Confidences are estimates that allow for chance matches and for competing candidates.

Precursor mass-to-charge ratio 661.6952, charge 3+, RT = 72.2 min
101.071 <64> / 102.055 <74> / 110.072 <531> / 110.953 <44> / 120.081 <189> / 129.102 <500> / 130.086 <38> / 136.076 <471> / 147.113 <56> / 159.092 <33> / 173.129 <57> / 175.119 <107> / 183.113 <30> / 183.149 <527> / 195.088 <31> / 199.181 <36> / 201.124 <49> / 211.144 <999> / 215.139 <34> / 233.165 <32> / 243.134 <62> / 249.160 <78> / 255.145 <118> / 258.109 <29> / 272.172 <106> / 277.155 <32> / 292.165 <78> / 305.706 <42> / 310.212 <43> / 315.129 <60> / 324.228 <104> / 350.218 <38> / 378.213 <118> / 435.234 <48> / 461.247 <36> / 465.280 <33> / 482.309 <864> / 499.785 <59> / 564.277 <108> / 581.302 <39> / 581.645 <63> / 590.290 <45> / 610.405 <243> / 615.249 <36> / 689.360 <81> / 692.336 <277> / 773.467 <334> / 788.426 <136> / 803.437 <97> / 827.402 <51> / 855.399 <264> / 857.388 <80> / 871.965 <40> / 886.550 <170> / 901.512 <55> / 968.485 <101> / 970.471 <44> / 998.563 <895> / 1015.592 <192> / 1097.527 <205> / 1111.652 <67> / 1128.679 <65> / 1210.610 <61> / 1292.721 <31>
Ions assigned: imm(Q) at 101.071, imm(E) at 102.055, imm(H) at 110.072, imm(Y) at 136.076, y1 at 175.119, internal-PL-CO at 183.149, internal-HG at 195.088, internal-PL at 211.144, internal-LE-CO at 215.139, internal-LE at 243.134, internal-YL-CO at 249.160, y2-NH3 at 255.145, internal-EQ at 258.109, y2 at 272.172, internal-YL at 277.155, internal-YK at 292.165, y5²⁺ at 305.706, internal-GEQ at 315.129, a3 at 350.218, b3 at 378.213, b4 at 435.234, y4-NH3 at 465.280, y4 at 482.309, y8-NH3²⁺ at 499.785, b5 at 564.277, y14³⁺ at 581.645, y5 at 610.405, b6 at 692.336, y6 at 773.467, y13²⁺ at 803.437, a7 at 827.402, b7 at 855.399, y14²⁺ at 871.965, y7 at 886.550, b8 at 968.485, y8-NH3 at 998.563, y8 at 1015.592, b9 at 1097.527, y9-NH3 at 1111.652, y9 at 1128.679, b10 at 1210.610
Potential peptides:
1) [+27.9949]-VLHGEQYLELYKPLPR 80%
Observed mass: 1982.064 Da

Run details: The sample analysed here came from Homo sapiens. Conditions of this sample: strain: VCaP; material: prostate cancer cell line. Proteolysis was carried out with trypsin. The measurements used Q Exactive Plus as the mass spectrometer and HCD for fragmentation.